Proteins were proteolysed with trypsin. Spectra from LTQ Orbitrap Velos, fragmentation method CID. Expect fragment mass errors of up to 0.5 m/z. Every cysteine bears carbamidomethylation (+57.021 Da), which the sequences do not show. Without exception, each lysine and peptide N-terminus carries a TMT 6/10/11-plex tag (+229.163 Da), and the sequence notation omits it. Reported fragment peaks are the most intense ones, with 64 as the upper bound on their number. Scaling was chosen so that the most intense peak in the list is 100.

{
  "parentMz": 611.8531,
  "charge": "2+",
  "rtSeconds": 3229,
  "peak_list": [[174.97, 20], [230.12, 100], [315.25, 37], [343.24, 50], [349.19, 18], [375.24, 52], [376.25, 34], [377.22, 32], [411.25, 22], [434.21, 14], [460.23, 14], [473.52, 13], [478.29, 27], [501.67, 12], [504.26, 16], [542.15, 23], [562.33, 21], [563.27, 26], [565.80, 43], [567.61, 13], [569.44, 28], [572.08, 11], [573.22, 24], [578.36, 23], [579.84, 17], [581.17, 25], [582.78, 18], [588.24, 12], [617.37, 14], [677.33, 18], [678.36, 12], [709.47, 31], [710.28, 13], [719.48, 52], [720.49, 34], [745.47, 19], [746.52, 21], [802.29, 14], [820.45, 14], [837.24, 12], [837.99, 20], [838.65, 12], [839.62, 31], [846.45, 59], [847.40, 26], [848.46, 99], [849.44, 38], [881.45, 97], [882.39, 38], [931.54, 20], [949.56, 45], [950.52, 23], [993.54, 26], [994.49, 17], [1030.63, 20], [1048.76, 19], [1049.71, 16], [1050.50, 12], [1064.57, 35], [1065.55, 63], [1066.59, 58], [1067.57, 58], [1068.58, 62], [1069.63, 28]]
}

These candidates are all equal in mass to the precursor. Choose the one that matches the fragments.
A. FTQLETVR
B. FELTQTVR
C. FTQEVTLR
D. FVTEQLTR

The answer is FTQLETVR, option A. Matched b and y fragment ions: 12 for A, 8 for B, 7 for C and 4 for D.

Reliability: very strong
Peaks accounted for:
174.97 → y1
349.19 → a1
375.24 → y3
460.23 → b2-H2O
478.29 → b2
504.26 → y4
578.36 → a3
588.24 → b3-H2O
617.37 → y5
719.48 → b4
745.47 → y6
820.45 → a5
846.45 → y7
847.40 → y7 13C
848.46 → b5
849.44 → b5 13C
931.54 → b6-H2O
949.56 → b6
950.52 → b6 13C
1030.63 → b7-H2O